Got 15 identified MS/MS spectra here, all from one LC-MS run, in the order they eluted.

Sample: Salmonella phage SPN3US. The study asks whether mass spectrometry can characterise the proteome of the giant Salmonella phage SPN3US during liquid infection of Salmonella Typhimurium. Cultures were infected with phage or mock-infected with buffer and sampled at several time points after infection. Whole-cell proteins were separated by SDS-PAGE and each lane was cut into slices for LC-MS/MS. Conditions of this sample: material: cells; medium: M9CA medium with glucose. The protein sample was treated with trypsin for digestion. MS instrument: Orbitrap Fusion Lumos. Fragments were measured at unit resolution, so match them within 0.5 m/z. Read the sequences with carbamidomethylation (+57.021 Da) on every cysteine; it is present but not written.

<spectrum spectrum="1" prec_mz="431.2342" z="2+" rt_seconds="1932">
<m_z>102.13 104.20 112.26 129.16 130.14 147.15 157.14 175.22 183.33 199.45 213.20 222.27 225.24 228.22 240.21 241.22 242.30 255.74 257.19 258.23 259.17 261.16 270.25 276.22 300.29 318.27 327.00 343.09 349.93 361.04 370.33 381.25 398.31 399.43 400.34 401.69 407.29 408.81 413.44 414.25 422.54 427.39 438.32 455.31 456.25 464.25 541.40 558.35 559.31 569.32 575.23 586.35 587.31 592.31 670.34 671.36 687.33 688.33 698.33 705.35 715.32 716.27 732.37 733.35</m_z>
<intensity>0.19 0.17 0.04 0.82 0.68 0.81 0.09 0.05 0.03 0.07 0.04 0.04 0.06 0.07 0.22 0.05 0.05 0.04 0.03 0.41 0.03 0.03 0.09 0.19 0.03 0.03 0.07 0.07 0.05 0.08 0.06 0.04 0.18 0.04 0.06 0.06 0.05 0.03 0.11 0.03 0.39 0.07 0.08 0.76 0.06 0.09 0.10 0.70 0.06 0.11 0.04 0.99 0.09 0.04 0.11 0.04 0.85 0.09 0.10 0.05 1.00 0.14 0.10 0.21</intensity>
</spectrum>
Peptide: RIQGMEK, near certain
Chemical formula: C35H64N12O11S
Theoretical neutral mass: 860.4538 Da
Assigned peaks: 147.15 [y1], 276.22 [y2], 407.29 [y3], 464.25 [y4], 592.31 [y5], 705.35 [y6], 270.25 [b2], 398.31 [b3], 455.31 [b4], 586.35 [b5], 715.32 [b6], 258.23 [y2-18], 381.25 [b3-17], 438.32 [b4-17], 569.32 [b5-17], 698.33 [b6-17], 129.16 [a1], 370.33 [a3], 422.54 [parent-18^2+], 104.20 [immonium M], 399.43 [b3 M+1], 456.25 [b4 M+1], 587.31 [b5 M+1], 716.27 [b6 M+1]

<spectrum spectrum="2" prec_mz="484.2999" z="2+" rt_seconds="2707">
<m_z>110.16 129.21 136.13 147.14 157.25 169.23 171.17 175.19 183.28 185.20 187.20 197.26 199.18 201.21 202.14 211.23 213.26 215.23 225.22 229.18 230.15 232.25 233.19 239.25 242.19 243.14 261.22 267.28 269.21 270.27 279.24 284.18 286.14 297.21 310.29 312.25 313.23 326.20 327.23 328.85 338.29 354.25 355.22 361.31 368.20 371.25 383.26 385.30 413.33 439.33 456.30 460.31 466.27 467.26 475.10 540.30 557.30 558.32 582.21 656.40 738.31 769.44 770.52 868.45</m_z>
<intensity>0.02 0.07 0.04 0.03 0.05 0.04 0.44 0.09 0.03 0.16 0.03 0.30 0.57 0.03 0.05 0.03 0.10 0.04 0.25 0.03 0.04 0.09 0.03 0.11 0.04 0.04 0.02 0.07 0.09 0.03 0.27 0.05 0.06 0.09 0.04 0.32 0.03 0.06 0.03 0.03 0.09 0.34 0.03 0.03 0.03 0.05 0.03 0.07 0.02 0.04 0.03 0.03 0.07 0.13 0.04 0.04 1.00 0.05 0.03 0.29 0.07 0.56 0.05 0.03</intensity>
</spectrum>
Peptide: VVIVPVEGR, near certain
Chemical formula: C44H78N12O12
Theoretical neutral mass: 966.5862 Da
Assigned peaks: 175.19 [y1], 232.25 [y2], 361.31 [y3], 460.31 [y4], 557.30 [y5], 279.24 [y5^2+], 656.40 [y6], 769.44 [y7], 385.30 [y7^2+], 868.45 [y8], 199.18 [b2], 312.25 [b3], 215.23 [y2-17], 540.30 [y5-17], 171.17 [a2], 284.18 [a3], 558.32 [y5 M+1], 770.52 [y7 M+1]

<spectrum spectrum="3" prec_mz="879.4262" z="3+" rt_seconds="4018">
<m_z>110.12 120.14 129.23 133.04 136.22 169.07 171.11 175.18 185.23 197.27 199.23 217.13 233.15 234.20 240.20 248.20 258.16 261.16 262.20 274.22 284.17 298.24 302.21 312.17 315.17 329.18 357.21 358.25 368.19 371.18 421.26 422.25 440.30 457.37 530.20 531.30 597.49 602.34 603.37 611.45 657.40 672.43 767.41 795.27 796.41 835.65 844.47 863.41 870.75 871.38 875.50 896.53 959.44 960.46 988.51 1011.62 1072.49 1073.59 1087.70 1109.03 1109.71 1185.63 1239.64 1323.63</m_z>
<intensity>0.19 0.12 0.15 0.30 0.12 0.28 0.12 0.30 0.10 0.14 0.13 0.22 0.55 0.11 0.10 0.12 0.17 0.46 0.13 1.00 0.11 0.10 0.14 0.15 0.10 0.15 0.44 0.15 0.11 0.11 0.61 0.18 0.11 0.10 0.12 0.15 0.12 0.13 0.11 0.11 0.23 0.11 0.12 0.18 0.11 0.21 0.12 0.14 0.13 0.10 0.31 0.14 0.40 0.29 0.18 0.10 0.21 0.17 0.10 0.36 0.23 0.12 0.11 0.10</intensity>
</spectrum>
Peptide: M(+15.99)LCPGFIDQHVHLIGGGGEAGPTTR, very likely
Chemical formula: C113H178N34O35S2
Theoretical neutral mass: 2635.2635 Da
Assigned peaks: 175.18 [y1], 531.30 [y5], 602.34 [y6], 959.44 [y11], 1072.49 [y12], 1185.63 [y13], 1109.03 [y22^2+], 261.16 [b2], 421.26 [b3], 896.53 [b16^2+], 258.16 [y2-18], 233.15 [a2], 110.12 [immonium H], 120.14 [immonium F], 422.25 [b3 M+1], 960.46 [y11 M+1], 1073.59 [y12 M+1]

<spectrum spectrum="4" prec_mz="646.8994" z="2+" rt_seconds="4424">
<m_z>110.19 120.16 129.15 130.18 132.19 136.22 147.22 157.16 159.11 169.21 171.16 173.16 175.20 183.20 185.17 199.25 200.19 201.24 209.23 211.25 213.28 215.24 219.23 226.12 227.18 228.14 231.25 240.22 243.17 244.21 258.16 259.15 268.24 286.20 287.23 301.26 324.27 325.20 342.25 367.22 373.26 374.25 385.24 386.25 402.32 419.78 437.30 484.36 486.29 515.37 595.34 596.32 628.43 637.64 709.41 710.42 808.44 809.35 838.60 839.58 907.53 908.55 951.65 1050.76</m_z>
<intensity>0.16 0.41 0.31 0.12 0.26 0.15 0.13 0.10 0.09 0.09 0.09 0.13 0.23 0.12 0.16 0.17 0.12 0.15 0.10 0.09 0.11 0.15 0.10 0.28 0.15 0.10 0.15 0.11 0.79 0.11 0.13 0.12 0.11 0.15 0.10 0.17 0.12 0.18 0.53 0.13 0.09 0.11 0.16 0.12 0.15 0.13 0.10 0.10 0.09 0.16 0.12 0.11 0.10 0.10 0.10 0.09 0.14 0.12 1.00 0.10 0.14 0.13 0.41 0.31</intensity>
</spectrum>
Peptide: NQVLPLILTGPK, near certain
Chemical formula: C60H105N15O16
Theoretical neutral mass: 1291.7864 Da
Assigned peaks: 147.22 [y1], 244.21 [y2], 301.26 [y3], 402.32 [y4], 515.37 [y5], 628.43 [y6], 838.60 [y8], 419.78 [y8^2+], 951.65 [y9], 1050.76 [y10], 243.17 [b2], 342.25 [b3], 129.15 [y1-18], 385.24 [y4-17], 226.12 [b2-17], 324.27 [b3-18], 325.20 [b3-17], 437.30 [b4-18], 215.24 [a2], 839.58 [y8 M+1]

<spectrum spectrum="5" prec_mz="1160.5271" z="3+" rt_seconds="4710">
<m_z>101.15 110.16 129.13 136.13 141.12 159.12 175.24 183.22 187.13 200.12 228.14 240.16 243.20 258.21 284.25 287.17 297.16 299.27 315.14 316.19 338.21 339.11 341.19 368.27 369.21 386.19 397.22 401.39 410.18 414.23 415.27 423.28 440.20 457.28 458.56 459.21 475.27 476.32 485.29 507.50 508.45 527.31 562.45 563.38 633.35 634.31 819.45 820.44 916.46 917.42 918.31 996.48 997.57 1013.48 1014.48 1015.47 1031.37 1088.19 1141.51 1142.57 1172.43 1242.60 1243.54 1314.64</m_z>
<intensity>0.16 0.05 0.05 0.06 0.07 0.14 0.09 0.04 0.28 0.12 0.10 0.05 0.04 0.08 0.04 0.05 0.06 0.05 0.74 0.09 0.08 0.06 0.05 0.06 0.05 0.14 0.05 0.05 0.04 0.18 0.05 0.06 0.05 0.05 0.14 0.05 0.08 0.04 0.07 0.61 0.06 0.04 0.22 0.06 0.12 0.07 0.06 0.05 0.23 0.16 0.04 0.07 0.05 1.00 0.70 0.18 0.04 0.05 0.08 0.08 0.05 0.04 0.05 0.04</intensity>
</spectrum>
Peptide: GEQVADDSGYDLGHGAGFYLNATQPPWASHYR, very likely
Chemical formula: C155H215N43O50
Theoretical neutral mass: 3478.5603 Da
Assigned peaks: 175.24 [y1], 338.21 [y2], 475.27 [y3], 562.45 [y4], 633.35 [y5], 819.45 [y6], 410.18 [y6^2+], 916.46 [y7], 1013.48 [y8], 507.50 [y8^2+], 1141.51 [y9], 1242.60 [y10], 187.13 [b2], 315.14 [b3], 414.23 [b4], 485.29 [b5], 996.48 [y8-17], 297.16 [b3-18], 397.22 [b4-17], 287.17 [a3], 386.19 [a4], 110.16 [immonium H], 136.13 [immonium Y], 159.12 [immonium W], 415.27 [b4 M+1], 563.38 [y4 M+1], 917.42 [y7 M+1], 997.57 [y8-17 M+1], 1014.48 [y8 M+1]

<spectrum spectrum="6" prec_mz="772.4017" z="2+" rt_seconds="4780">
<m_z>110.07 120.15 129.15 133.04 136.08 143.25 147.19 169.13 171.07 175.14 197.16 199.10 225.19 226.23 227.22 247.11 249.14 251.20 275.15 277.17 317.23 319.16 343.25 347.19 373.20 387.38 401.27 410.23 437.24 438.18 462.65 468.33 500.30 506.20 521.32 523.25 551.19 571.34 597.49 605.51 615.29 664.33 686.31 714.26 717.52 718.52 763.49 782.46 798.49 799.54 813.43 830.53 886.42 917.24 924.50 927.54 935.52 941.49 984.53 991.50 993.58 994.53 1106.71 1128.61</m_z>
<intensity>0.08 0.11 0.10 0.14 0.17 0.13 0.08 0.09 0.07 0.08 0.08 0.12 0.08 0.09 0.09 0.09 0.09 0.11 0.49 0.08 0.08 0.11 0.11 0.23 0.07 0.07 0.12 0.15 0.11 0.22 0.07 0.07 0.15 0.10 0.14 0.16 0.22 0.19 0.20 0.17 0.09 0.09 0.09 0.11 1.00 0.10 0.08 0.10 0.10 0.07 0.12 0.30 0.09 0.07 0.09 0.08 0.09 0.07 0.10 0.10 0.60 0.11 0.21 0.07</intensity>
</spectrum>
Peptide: GGCYIYIPVGFVAK, near certain
Chemical formula: C74H110N16O18S
Theoretical neutral mass: 1542.7905 Da
Assigned peaks: 147.19 [y1], 317.23 [y3], 521.32 [y5], 717.52 [y7], 830.53 [y8], 993.58 [y9], 1106.71 [y10], 275.15 [b3], 438.18 [b4], 551.19 [b5], 714.26 [b6], 924.50 [b8], 129.15 [y1-18], 247.11 [a3], 410.23 [a4], 523.25 [a5], 686.31 [a6], 763.49 [parent-18^2+], 120.15 [immonium F], 136.08 [immonium Y], 718.52 [y7 M+1], 994.53 [y9 M+1]

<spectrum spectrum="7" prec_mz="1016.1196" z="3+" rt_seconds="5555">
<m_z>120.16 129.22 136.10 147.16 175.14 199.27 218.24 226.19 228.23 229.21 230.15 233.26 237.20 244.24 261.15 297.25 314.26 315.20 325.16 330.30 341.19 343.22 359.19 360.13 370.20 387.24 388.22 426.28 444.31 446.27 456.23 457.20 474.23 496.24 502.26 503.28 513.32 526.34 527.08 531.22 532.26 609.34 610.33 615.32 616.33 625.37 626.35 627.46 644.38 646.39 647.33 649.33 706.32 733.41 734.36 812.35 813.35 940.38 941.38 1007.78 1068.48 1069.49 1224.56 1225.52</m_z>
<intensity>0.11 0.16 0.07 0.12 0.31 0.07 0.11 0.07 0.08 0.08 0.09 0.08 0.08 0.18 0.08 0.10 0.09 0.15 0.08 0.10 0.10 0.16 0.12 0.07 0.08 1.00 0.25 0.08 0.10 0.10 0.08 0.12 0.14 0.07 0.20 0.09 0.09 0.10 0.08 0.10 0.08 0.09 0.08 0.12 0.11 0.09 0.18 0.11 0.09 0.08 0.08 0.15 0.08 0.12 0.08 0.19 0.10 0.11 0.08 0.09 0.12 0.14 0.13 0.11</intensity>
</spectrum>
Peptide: LFSFNNPAGACPTCDGLGVQQYFDPDR, very likely
Chemical formula: C133H192N36O43S2
Theoretical neutral mass: 3045.3385 Da
Assigned peaks: 175.14 [y1], 387.24 [y3], 502.26 [y4], 649.33 [y5], 325.16 [y5^2+], 812.35 [y6], 1068.48 [y8], 1224.56 [y10], 261.15 [b2], 609.34 [b5], 370.20 [y3-17], 1069.49 [y19-18^2+], 706.32 [b6-17], 233.26 [a2], 940.38 [y7 or b18^2+], 120.16 [immonium F], 136.10 [immonium Y], 388.22 [y3 M+1], 503.28 [y4 M+1], 813.35 [y6 M+1], 1225.52 [y10 M+1]

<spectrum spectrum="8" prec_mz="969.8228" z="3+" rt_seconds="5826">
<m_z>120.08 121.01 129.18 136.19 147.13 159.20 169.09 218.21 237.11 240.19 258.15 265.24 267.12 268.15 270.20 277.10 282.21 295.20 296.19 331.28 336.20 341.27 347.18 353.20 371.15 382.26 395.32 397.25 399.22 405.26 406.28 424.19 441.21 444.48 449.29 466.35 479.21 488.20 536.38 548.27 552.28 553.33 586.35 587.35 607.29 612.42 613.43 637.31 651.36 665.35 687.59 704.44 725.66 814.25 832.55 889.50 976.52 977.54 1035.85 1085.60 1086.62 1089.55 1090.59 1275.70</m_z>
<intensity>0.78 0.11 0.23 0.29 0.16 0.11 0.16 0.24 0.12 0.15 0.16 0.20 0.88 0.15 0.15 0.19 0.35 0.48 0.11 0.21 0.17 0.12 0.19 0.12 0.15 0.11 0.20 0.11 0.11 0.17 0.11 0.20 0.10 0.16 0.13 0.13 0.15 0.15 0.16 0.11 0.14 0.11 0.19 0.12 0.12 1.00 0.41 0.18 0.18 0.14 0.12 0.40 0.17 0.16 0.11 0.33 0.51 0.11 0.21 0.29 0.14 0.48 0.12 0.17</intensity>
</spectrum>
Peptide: FFEQMGVPTHLSDYGLDGSTIPALLAK, near certain
Chemical formula: C133H203N31O40S
Theoretical neutral mass: 2906.4524 Da
Assigned peaks: 147.13 [y1], 218.21 [y2], 331.28 [y3], 444.48 [y4], 612.42 [y6], 725.66 [y7], 1085.60 [y11], 295.20 [b2], 424.19 [b3], 552.28 [b4], 129.18 [y1-18], 665.35 [b5-18], 267.12 [a2], 120.08 [immonium F], 136.19 [immonium Y], 613.43 [y6 M+1], 1086.62 [y11 M+1]

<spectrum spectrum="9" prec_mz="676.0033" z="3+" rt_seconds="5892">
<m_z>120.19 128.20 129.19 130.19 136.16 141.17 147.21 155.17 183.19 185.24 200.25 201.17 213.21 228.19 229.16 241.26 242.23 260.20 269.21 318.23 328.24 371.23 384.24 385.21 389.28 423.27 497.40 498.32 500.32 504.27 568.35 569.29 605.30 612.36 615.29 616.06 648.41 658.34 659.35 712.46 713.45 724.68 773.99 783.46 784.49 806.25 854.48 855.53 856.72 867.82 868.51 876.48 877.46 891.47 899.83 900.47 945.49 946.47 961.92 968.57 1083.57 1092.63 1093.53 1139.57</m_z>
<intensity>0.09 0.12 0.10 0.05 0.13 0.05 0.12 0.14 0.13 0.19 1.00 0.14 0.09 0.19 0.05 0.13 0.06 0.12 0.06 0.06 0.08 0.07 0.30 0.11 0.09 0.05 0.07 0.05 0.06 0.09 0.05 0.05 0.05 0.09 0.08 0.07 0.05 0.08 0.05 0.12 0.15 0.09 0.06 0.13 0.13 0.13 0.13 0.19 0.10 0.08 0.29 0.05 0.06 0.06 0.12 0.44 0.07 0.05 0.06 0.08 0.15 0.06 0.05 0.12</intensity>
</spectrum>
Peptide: NISTYAM(+15.99)HFTNLLDELK, near certain
Chemical formula: C90H140N22O29S
Theoretical neutral mass: 2024.9877 Da
Assigned peaks: 147.21 [y1], 260.20 [y2], 389.28 [y3], 504.27 [y4], 945.49 [y8], 1092.63 [y9], 615.29 [y10^2+], 724.68 [y12^2+], 806.25 [y13^2+], 899.83 [y15^2+], 228.19 [b2], 371.23 [y3-18], 712.46 [y6-18], 713.45 [y6-17], 200.25 [a2], 120.19 [immonium F], 136.16 [immonium Y], 946.47 [y8 M+1]

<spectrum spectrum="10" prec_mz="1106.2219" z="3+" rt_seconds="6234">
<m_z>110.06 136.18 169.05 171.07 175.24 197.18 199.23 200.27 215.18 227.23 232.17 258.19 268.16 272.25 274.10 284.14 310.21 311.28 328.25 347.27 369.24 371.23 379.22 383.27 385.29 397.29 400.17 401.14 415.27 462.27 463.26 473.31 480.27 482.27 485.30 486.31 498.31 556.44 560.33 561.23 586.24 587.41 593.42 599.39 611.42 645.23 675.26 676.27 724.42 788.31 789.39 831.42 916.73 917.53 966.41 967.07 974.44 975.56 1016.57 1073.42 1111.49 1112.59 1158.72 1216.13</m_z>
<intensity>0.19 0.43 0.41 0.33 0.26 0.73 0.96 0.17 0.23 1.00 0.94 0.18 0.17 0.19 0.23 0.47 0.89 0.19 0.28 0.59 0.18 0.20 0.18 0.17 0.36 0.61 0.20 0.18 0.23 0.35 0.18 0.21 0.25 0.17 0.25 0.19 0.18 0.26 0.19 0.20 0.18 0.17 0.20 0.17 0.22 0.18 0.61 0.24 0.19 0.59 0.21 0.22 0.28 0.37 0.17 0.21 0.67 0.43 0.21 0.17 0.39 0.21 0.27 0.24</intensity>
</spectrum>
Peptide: LLTSPVLYNGDLVVGDSEGYLHWINVDDGR, near certain
Chemical formula: C149H226N38O48
Theoretical neutral mass: 3315.6412 Da
Assigned peaks: 175.24 [y1], 232.17 [y2], 347.27 [y3], 462.27 [y4], 561.23 [y5], 675.26 [y6], 788.31 [y7], 974.44 [y8], 1111.49 [y9], 556.44 [y9^2+], 966.41 [y17^2+], 1158.72 [y21^2+], 227.23 [b2], 328.25 [b3], 415.27 [b4], 611.42 [b6], 724.42 [b7], 215.18 [y2-17], 310.21 [b3-18], 397.29 [b4-18], 593.42 [b6-18], 199.23 [a2], 110.06 [immonium H], 136.18 [immonium Y], 676.27 [y6 M+1], 789.39 [y7 M+1], 975.56 [y8 M+1], 1112.59 [y9 M+1]

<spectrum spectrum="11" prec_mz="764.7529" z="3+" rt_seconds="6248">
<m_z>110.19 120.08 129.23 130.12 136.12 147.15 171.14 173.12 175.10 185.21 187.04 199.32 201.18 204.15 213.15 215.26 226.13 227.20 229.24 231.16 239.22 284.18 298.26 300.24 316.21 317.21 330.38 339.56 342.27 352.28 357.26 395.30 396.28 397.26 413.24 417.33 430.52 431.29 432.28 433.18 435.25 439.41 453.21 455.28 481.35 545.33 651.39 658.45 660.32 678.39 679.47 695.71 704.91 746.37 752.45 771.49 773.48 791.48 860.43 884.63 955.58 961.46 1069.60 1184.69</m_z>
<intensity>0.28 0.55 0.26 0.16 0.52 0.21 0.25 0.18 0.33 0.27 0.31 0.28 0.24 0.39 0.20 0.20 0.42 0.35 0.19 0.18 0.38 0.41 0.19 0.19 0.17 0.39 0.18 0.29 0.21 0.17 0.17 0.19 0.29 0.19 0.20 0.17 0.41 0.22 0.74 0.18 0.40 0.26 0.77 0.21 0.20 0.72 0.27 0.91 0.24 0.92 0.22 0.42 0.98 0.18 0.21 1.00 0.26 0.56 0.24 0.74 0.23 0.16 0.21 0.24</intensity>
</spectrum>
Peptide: HTLTPQLSTEDNALLLIDLGK, near certain
Chemical formula: C101H170N26O34
Theoretical neutral mass: 2291.2373 Da
Assigned peaks: 147.15 [y1], 204.15 [y2], 317.21 [y3], 432.28 [y4], 545.33 [y5], 658.45 [y6], 771.49 [y7], 884.63 [y8], 955.58 [y9], 1184.69 [y11], 239.22 [b2], 120.08 [b2^2+], 352.28 [b3], 453.21 [b4], 678.39 [b6], 791.48 [b7], 396.28 [b7^2+], 704.91 [b13^2+], 129.23 [y1-18], 300.24 [y3-17], 435.25 [b4-18], 773.48 [b7-18], 860.43 [b8-18], 961.46 [b9-18], 752.45 [b14-18^2+], 660.32 [b12-18^2+ or b6-18], 110.19 [immonium H], 433.18 [y4 M+1], 679.47 [b6 M+1]

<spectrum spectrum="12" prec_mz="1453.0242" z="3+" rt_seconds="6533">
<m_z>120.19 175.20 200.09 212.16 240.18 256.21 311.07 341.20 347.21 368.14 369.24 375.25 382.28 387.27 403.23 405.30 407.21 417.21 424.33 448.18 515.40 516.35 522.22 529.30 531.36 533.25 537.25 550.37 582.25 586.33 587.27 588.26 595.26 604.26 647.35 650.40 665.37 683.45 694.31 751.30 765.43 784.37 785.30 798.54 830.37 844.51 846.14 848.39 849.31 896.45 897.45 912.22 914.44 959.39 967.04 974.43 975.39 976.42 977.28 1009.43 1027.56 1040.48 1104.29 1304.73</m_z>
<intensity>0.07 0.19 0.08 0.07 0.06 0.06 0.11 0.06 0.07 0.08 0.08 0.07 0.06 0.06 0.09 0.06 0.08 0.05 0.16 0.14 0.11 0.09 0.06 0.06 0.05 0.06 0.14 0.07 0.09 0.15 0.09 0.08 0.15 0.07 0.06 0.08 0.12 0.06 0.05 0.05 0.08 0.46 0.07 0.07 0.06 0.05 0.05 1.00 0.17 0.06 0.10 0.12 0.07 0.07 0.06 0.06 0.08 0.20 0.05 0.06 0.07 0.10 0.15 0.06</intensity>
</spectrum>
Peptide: QASVFAPNVLILDQNM(+15.99)TPSAFFPSSYFTYQQPGVM(+15.99)SADR, very likely
Chemical formula: C196H290N48O61S2
Theoretical neutral mass: 4356.0507 Da
Assigned peaks: 175.20 [y1], 448.18 [y4], 595.26 [y5], 694.31 [y6], 751.30 [y7], 848.39 [y8], 976.42 [y9], 975.39 [y17^2+], 200.09 [b2], 533.25 [b5], 604.26 [b6], 914.44 [b9], 1027.56 [b10], 830.37 [y8-18], 959.39 [y9-17], 368.14 [b4-18], 586.33 [b6-18], 896.45 [b9-18], 897.45 [b9-17], 1009.43 [b10-18], 120.19 [immonium F], 849.31 [y8 M+1], 977.28 [y9 M+1]

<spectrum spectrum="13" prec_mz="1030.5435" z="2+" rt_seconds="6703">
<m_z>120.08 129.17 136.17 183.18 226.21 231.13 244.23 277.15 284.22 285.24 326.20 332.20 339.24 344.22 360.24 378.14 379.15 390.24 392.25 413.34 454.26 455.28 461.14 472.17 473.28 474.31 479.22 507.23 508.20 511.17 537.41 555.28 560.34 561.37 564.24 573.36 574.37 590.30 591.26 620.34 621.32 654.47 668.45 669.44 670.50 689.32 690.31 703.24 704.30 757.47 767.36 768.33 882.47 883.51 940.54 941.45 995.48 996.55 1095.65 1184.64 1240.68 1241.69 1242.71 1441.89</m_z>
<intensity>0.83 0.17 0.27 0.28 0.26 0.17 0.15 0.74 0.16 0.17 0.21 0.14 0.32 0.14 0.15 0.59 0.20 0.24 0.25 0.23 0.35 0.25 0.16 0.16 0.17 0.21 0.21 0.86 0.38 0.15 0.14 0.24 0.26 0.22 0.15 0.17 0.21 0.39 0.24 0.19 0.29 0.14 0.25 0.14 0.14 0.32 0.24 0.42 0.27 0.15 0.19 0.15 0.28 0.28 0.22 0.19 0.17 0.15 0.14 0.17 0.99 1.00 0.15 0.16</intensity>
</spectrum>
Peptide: DDFEITVPQIDTLVDIVK, near certain
Chemical formula: C93H150N20O32
Theoretical neutral mass: 2059.0725 Da
Assigned peaks: 474.31 [y4], 573.36 [y5], 1240.68 [y11], 231.13 [b2], 378.14 [b3], 507.23 [b4], 620.34 [b5], 129.17 [y1-18], 555.28 [y5-18], 668.45 [y6-18], 360.24 [b3-18], 703.24 [b6-18], 479.22 [a4], 120.08 [immonium F], 379.15 [b3 M+1], 508.20 [b4 M+1]

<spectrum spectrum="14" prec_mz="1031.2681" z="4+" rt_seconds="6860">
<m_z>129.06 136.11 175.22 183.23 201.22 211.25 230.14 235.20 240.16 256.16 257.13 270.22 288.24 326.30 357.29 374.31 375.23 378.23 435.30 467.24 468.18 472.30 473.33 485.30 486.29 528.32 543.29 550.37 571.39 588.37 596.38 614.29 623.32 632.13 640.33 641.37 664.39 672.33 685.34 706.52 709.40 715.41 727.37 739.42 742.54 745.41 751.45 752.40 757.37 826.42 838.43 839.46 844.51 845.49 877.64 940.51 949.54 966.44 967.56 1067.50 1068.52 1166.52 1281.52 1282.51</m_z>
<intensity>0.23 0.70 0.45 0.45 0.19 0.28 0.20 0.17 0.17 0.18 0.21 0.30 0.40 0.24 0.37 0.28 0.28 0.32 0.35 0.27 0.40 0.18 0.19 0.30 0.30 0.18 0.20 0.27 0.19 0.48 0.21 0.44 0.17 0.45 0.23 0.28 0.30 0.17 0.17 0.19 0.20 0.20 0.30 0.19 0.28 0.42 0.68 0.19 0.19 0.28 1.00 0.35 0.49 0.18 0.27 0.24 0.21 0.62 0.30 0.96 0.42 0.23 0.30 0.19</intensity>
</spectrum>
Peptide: SSVTEGALVQNGQASALATVQQLDPIYVDVTQSSNDFLR, very likely
Chemical formula: C177H285N49O64
Theoretical neutral mass: 4121.0553 Da
Assigned peaks: 175.22 [y1], 288.24 [y2], 435.30 [y3], 550.37 [y4], 664.39 [y5], 751.45 [y6], 838.43 [y7], 966.44 [y8], 1067.50 [y9], 1166.52 [y10], 1281.52 [y11], 641.37 [y11^2+], 877.64 [y15^2+], 375.23 [b4], 745.41 [b8], 844.51 [b9], 715.41 [b15^2+], 270.22 [y2-18], 949.54 [y8-17], 256.16 [b3-18], 543.29 [b6-18], 614.29 [b7-18], 727.37 [b8-18], 826.42 [b9-18], 136.11 [immonium Y], 752.40 [y6 M+1], 839.46 [y7 M+1], 845.49 [b9 M+1], 967.56 [y8 M+1], 1068.52 [y9 M+1], 1282.51 [y11 M+1]

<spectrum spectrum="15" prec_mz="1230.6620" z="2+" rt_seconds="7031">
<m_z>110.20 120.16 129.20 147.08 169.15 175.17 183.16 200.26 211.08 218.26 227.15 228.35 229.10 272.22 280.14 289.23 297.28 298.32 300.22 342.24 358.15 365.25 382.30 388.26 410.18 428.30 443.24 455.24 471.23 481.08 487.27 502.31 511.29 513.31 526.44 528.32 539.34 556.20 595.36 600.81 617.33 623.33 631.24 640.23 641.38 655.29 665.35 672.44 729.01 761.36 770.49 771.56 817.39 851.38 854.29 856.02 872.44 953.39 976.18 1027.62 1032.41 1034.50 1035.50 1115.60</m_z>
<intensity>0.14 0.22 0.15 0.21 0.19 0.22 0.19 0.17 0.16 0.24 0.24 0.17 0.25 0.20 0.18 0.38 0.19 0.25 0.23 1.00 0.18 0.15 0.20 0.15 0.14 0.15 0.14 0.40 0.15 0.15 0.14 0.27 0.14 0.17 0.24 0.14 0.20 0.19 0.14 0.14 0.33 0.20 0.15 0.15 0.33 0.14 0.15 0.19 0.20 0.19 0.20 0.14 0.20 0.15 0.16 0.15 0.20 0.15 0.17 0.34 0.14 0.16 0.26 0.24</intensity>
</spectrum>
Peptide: DLLIWLEGHLDQPLSLDNVAAK, near certain
Chemical formula: C112H178N28O34
Theoretical neutral mass: 2459.3060 Da
Assigned peaks: 147.08 [y1], 218.26 [y2], 289.23 [y3], 388.26 [y4], 502.31 [y5], 617.33 [y6], 817.39 [y8], 1027.62 [y10], 229.10 [b2], 342.24 [b3], 455.24 [b4], 641.38 [b5], 129.20 [y1-18], 211.08 [b2-18], 623.33 [b5-18], 110.20 [immonium H]